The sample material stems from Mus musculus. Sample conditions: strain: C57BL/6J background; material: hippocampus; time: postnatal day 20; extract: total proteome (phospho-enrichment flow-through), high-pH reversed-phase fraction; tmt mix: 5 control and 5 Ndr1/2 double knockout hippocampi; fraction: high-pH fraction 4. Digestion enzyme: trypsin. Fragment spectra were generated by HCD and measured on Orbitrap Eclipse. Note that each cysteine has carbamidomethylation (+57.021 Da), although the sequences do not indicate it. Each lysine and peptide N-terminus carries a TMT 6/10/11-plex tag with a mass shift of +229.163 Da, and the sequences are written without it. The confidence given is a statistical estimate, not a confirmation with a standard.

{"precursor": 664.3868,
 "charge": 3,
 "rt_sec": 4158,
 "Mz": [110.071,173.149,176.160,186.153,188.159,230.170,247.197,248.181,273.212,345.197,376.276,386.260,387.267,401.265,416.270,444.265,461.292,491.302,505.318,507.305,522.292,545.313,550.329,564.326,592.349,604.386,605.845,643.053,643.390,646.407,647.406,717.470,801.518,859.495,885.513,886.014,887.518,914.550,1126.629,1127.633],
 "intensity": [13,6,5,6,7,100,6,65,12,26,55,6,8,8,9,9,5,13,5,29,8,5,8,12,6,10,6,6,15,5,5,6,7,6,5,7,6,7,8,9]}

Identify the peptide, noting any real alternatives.
DVKPDNM(+15.99)LLDK, probability 99%

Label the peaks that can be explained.
230.17: whole tag; 345.20: b1; 376.28: y1; 401.27: b3 2+; 416.27: a2; 444.27: b2; 491.30: y2; 507.31: b5 2+; 564.33: b6 2+; 604.39: y3; 643.05: precursor-CH4SO 3+; 717.47: y4; 801.52: b3; 914.55: y6-CH4SO; 1126.63: y8-CH4SO; 1127.63: y8-CH4SO iso1

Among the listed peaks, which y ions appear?
y1, y2, y3 and y4.

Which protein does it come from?
Rho-associated protein kinase 1 (Rock1, P70335), residues 198 to 208; the same sequence is also encoded elsewhere (other genes: 1).

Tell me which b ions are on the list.
b1, b2, b3, b5 and b6.

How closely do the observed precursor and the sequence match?
Using the theoretical m/z of 664.3865, one obtains an error of +0.4 ppm.